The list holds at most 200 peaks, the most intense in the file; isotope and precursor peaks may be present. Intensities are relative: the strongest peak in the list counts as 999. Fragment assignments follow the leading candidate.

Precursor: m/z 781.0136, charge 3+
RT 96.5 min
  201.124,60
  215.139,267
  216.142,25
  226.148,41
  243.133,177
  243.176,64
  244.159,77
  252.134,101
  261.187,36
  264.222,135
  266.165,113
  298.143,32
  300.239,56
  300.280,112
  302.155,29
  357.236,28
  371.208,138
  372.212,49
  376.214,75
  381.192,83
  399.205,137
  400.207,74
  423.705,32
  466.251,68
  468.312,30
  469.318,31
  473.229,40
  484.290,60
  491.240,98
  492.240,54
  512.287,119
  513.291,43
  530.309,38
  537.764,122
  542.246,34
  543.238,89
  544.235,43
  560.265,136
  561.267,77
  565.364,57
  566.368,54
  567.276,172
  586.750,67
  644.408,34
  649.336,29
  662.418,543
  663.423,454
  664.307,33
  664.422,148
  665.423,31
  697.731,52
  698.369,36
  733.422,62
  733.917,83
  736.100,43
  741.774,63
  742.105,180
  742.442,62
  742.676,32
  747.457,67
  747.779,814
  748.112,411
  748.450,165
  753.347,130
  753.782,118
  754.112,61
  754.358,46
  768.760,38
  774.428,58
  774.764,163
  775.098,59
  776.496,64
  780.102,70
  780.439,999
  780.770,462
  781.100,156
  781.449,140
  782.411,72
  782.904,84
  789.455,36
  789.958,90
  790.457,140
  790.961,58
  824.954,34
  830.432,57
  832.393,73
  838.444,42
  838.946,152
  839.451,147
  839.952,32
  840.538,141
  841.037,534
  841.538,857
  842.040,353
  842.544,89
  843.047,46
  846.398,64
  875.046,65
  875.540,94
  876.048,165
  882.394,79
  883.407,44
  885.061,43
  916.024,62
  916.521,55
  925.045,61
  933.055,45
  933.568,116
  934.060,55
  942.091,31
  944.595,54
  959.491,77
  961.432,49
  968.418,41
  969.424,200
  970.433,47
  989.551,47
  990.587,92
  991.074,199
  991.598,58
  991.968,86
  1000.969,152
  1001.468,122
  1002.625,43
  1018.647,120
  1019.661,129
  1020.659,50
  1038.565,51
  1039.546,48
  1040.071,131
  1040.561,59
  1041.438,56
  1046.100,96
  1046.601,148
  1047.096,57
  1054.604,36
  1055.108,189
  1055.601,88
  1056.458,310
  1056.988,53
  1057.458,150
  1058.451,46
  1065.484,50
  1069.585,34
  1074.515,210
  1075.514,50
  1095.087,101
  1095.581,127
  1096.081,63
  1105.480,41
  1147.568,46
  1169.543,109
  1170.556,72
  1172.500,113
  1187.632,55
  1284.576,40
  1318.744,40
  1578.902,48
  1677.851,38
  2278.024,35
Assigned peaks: 266.165 y2 +DK[Label:2H(4)]; 381.192 y3 +D; 567.276 y4 +W; 753.347 y5 +W; 882.394 y6 +E; 969.424 y7 +S; 1056.458 y8 +S; 1169.543 y9 +L; 1284.576 y10 +D; 243.133 b2 +LE; 1172.500 b9; 586.750 b9²⁺; 1000.969 y16-H3PO4²⁺; 1041.438 y16-NH3²⁺; 1065.484 y17-H3PO4²⁺; 1105.480 y17-H2O²⁺; 846.398 b7-H3PO4; 423.705 b7-H3PO4²⁺; 959.491 b8-H3PO4; 1074.515 b9-H3PO4; 537.764 b9-H3PO4²⁺; 215.139 a2; 216.142 a2 13C; 970.433 y7 13C; 1001.468 y16-H3PO4²⁺ 13C; 1057.458 y8 13C; 1075.514 b9-H3PO4 13C; 1170.556 y9 13C
Candidates:
1) LEEDR[Label:13C(6)]QS[Phospho]LDLSSEWWDDK[Label:2H(4)] - firm, 99%
Theoretical neutral mass: 2340.0192 Da
Explained intensity: 18%
Cleavages seen: 10 of 17
Organism: Homo sapiens

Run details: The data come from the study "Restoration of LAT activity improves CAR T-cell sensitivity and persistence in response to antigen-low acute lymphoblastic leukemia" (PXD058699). Taxonomy: Homo sapiens. Recorded for this sample: strain: Jurkat (CD22BBz CAR clone) co-incubated with NALM6; material: cells; time: 15 min co-incubation; extract: phosphopeptides (TiO2 and Fe-NTA enrichment); fraction: high pH fraction 5. Proteins were subjected to digestion with trypsin. Fragmentation by HCD; spectra measured on Q Exactive HF-X.